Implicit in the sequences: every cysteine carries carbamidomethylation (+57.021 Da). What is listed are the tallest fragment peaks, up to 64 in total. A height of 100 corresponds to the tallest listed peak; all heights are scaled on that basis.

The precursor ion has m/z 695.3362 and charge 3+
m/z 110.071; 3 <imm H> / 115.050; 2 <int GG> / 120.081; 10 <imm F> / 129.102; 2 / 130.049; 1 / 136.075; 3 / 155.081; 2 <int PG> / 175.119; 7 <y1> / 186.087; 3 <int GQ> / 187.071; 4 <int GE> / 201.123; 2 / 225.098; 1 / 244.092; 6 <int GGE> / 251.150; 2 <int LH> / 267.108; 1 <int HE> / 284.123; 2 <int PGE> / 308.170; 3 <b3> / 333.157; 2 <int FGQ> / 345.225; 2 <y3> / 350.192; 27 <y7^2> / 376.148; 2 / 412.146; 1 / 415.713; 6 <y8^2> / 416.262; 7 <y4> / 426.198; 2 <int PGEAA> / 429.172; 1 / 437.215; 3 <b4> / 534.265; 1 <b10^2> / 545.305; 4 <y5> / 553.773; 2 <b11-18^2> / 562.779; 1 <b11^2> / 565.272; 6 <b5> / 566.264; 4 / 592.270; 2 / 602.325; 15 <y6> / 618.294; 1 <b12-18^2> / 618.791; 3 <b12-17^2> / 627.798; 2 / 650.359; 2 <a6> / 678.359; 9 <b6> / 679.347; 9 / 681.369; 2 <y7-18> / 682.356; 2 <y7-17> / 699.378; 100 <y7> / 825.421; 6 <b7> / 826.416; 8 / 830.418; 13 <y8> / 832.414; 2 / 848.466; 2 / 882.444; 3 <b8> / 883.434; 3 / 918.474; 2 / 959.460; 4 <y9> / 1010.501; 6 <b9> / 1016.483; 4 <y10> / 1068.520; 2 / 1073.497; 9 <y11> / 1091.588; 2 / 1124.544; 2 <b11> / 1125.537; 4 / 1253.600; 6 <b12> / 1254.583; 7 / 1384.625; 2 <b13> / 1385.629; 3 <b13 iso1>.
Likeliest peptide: GLHEQIFGQGGEMPGEAAVR as its M+1 isotope (85%) / something unlisted (15%)
Formula: C89H139N27O29S
Bonds covered: 16 of 19
Protein match: DNA polymerase subunit gamma-1 (POLG, P54098)
Taxon: Homo sapiens
Neutral mass: 2082.987 Da (M+1 peak)
Order not fixed by the main ion series: G1-H3, A18-V19

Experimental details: Derived from Homo sapiens. Digestion of the proteins employed trypsin. The peptide ions were fragmented by HCD.